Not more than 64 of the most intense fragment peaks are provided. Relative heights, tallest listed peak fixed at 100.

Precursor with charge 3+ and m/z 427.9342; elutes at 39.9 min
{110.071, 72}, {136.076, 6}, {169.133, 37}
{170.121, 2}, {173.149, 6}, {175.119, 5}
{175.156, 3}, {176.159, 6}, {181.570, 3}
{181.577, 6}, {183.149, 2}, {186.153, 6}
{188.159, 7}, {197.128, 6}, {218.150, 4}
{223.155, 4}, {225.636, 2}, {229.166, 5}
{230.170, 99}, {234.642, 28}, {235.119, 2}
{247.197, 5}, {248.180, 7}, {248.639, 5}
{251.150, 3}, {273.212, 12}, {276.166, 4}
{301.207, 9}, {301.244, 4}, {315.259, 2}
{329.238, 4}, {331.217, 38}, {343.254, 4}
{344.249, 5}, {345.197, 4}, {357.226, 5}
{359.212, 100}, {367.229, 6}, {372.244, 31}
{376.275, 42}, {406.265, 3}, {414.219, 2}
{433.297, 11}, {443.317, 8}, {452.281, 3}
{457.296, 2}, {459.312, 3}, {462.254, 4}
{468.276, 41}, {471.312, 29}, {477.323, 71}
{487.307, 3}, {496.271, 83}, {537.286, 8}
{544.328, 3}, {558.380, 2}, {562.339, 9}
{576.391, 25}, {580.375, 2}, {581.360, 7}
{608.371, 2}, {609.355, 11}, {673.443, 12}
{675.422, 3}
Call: [TMT6plex]-EHLPVTK[TMT6plex] [98%]
Elemental formula: C53[13C]8H102N12[15N]2O15 | Calculated mass: 1280.7858 Da | Mass error: -3.9 ppm | Bond coverage: 6 of 6 | Protein: Contactin-associated protein-like 4 (Cntnap4, Q99P47) | Species: Mus musculus
Fragment annotation:
376.275  y_1
477.323  y_2
576.391  y_3
673.443  y_4
359.212  b_1
496.271  b_2
248.639  b_2²⁺
609.355  b_3
459.312  y_2-H2O
558.380  y_3-H2O
331.217  a_1
468.276  a_2
581.360  a_3
169.133  int PV-CO
197.128  int PV
223.155  int HL-CO
251.150  int HL
110.071  immonium H
230.170  intact tag
Probably co-isolated: [TMT6plex]-AAVHLEGK[TMT6plex], 3+, precursor 428.27. Ions: b_2 372.244, y_2 433.297, b_3 471.312, y_3 562.339, b_4 608.371, y_4 675.422

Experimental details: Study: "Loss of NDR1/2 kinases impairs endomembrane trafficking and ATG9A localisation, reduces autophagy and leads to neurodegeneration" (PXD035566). The sample under study is from Mus musculus. Sample conditions: strain: C57BL/6J background; material: hippocampus; time: postnatal day 20; extract: total proteome (phospho-enrichment flow-through), high-pH reversed-phase fraction; tmt mix: 5 control and 5 Ndr1/2 double knockout hippocampi; fraction: high-pH fraction 4. The enzyme used for digestion was trypsin. Fragmentation was carried out by HCD, with Orbitrap Eclipse as the instrument.